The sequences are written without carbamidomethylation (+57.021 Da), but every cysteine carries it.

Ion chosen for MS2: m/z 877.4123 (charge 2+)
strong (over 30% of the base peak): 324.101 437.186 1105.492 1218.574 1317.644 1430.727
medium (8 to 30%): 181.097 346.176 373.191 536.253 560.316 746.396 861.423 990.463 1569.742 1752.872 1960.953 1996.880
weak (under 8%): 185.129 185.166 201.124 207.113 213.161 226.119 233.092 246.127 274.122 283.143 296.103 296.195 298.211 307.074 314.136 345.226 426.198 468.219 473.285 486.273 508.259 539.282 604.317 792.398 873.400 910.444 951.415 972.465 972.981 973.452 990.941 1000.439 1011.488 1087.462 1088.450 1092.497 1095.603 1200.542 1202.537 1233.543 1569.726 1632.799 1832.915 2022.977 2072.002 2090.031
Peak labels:
mz,ion
345.226,y3
473.285,y4
560.316,y5
746.396,y6
861.423,y7
990.463,y8
1105.492,y9
1218.574,y10
1317.644,y11
1430.727,y12
324.101,b2
437.186,b3
536.253,b4
508.259,a4
185.166,internal-LV-CO
213.161,internal-LV
246.127,internal-CL-CO
274.122,internal-CL
373.191,internal-CLV
486.273,internal-CLVL
Possible identities:
  YCLVLDEDWSQGIR [99%]
Modifications: only the fixed ones
Molecular formula: C77H116N20O25S
Calculated mass: 1752.8141 Da
Mass error: -2.3 ppm
Bond coverage: 10 of 13
Protein match: GH16 domain-containing protein (SMACR_09536, A0A8S8ZFP8)
Protein's organism: Sordaria macrospora
Neutral mass: 1752.810 Da
Residues the ladder does not order: Y1-C2, G12-R14

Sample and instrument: Source organism: Sordaria macrospora. The sample: material: mycelium; medium: biomalt maize medium (BMM), liquid; time: 3 days growth; extract: anti-TagRFP-T pulldown, in-gel tryptic digest. Proteolysis: trypsin. Measurements were performed with Q Exactive HF as the instrument. Processing: isotope clusters collapsed and converted to charge 1; other peaks left as measured.